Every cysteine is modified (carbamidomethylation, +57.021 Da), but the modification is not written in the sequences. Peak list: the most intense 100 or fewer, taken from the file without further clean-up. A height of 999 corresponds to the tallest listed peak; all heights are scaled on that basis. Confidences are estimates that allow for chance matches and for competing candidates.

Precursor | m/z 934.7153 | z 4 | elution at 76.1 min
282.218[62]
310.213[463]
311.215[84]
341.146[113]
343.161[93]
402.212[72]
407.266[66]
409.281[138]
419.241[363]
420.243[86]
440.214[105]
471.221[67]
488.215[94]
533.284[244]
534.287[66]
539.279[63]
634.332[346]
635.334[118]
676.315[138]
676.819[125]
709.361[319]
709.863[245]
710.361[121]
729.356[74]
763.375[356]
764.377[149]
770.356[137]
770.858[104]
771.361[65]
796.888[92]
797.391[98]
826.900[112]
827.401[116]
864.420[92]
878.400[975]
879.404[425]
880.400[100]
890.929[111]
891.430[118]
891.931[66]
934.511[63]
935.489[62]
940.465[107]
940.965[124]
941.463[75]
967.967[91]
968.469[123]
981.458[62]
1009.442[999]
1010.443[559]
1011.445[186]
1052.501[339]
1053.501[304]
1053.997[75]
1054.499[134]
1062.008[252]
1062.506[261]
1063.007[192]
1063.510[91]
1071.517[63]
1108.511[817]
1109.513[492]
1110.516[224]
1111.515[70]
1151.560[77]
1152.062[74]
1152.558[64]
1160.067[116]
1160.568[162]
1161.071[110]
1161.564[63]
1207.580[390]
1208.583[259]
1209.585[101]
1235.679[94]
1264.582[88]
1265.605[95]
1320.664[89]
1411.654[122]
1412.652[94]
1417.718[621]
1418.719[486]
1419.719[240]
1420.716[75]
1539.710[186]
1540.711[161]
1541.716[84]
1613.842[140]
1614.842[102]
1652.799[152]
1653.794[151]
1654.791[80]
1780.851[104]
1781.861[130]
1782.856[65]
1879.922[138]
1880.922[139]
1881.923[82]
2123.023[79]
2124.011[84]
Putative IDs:
1. STPVLWHCAPDFQLQVNEPVPLVVMDETNPFR (confidence 99%)
Modified residues: only the fixed ones
Chemical formula: C169H255N43O49S2
Precursor mass error: +2.6 ppm
Source protein: Transcriptional regulator LrhA (lrhA, A0A6L9JNX2)
Residues the ladder does not order: S1-C8, P10-D11, N17-E18, P19-V20, P30-R32
Peak annotations: 310.213 internal-PVL, 311.215 internal-PVL 13C, 341.146 internal-NEP, 343.161 internal-VNE, 402.212 y3-NH3, 407.266 internal-PVPL, 409.281 internal-VPLV, 419.241 y3, 420.243 y3 13C, 440.214 internal-VNEP, 471.221 internal-QVNE, 488.215 internal-PDFQ, 533.284 y4, 534.287 y4 13C, 634.332 y5, 635.334 y5 13C, 709.361 y12(2+), 709.863 y12(2+) 13C, 710.361 y12(2+) 13C2, 729.356 internal-PDFQLQ, 763.375 y6, 764.377 y6 13C, 770.356 b13(2+), 770.858 b13(2+) 13C, 771.361 b13(2+) 13C2, 826.900 b14(2+), 827.401 b14(2+) 13C, 878.400 y7, 879.404 y7 13C, 880.400 y7 13C2, 890.929 b15(2+), 891.430 b15(2+) 13C, 891.931 b15(2+) 13C2, 940.465 b16(2+), 940.965 b16(2+) 13C, 941.463 b16(2+) 13C2, 981.458 b8, 1009.442 y8, 1010.443 y8 13C, 1011.445 y8 13C2, 1052.501 b9, 1053.501 b9 13C, 1054.499 b9 13C2, 1062.008 b18(2+), 1062.506 b18(2+) 13C, 1063.007 b18(2+) 13C2, 1063.510 b18(2+) 13C3, 1108.511 y9, 1109.513 y9 13C, 1110.516 y9 13C2, 1111.515 y9 13C3, 1151.560 b20-NH3(2+), 1152.062 b20-NH3(2+) 13C, 1152.558 b20-NH3(2+) 13C2, 1160.067 b20(2+), 1160.568 b20(2+) 13C, 1161.071 b20(2+) 13C2, 1161.564 b20(2+) 13C3, 1207.580 y10, 1208.583 y10 13C, 1209.585 y10 13C2, 1264.582 b11, 1265.605 b11 13C, 1320.664 y11, 1411.654 b12, 1412.652 b12 13C, 1417.718 y12, 1418.719 y12 13C, 1419.719 y12 13C2, 1420.716 y12 13C3, 1539.710 b13, 1540.711 b13 13C, 1541.716 b13 13C2, 1613.842 y14, 1614.842 y14 13C, 1652.799 b14, 1653.794 b14 13C, 1654.791 b14 13C2, 1780.851 b15, 1781.861 b15 13C, 1782.856 b15 13C2, 1879.922 b16, 1880.922 b16 13C, 1881.923 b16 13C2, 2123.023 b18, 2124.011 b18 13C

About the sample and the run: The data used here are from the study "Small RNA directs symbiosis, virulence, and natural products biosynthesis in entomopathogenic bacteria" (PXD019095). The analysed material came from Photorhabdus laumondii. The proteins underwent trypsin digestion. The experiment used Q Exactive as its mass spectrometer.